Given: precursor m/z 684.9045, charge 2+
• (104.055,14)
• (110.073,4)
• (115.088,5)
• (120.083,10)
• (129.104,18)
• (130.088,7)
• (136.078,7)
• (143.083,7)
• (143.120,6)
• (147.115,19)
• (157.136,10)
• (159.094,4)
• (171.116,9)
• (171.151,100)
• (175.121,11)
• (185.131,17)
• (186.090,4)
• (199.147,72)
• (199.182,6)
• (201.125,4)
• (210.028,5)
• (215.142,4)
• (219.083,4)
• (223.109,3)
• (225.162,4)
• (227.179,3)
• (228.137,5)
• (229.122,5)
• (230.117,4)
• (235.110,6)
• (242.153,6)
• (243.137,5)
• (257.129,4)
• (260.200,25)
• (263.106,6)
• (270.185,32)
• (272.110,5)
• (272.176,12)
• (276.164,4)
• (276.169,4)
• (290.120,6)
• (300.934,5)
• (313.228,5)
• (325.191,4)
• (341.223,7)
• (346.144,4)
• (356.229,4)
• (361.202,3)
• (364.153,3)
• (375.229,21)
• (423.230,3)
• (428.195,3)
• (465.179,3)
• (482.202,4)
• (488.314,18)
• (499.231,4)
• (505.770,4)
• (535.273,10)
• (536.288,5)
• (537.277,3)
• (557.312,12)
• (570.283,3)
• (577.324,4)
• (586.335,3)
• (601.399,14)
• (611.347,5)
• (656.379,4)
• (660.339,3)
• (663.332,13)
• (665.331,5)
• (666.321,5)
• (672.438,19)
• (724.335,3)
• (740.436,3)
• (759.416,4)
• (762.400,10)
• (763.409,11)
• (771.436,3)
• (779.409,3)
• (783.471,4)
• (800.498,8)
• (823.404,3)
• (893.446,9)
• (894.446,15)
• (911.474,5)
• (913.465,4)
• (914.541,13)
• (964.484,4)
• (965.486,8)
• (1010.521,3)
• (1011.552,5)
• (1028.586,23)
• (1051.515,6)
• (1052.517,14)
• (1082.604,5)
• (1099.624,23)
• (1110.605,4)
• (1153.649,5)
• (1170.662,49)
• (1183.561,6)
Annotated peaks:
y1: 147.115
y2: 260.200
y3: 375.229
y4: 488.314
y5: 601.399
y6: 672.438
y7: 800.498
y8: 914.541
y9: 1028.586
y10: 1099.624
y11: 1170.662
b2: 199.147
b3: 270.185
b4: 341.223
y1-H2O: 129.104
y1-NH3: 130.088
y7-NH3: 783.471
y9-NH3: 1011.552
y10-NH3: 1082.604
y11-NH3++: 577.324
a2: 171.151
a4: 313.228
int. AA-CO: 115.088
int. AA: 143.083
int. VA-CO: 143.120
int. VA: 171.116
int. AN: 186.090
int. LL-CO: 199.182
int. LD-CO: 201.125
int. LL: 227.179
int. LD: 229.122
int. VAA: 242.153
int. AAN: 257.129
int. ANNQ: 428.195
Suggested sequence: VVAANNQALLDLK
Est. probability: 0.99
Molecular formula: C60H105N17O19
Theoretical neutral mass: 1367.7773 Da
Precursor error: +12.5 ppm
Matched intensity: 59%
Backbone bonds with an ion: 11 of 12
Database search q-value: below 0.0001
Protein's organism: Leuconostoc gelidum
Precursor neutral mass: 1367.794 Da
Residues the ladder does not order: none
Probably co-isolated: LAMSAMVQGTAMR, 2+, precursor 683.84. Ions: y1 175.121, b2 185.131, y5 535.273, y6 663.332, y7 762.400, y8 893.446, y9 964.484, y10 1051.515

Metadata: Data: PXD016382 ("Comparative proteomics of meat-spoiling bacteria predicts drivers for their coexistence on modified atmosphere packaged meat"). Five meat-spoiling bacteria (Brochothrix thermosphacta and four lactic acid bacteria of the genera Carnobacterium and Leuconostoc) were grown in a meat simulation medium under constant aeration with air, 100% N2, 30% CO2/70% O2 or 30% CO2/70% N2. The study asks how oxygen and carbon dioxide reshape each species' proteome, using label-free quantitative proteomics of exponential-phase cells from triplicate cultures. Recorded for this sample: material: bacterial cells; medium: meat simulation medium; time: exponential growth phase. Enzyme used for proteolysis: trypsin. Acquisition: HCD on Q Exactive HF-X.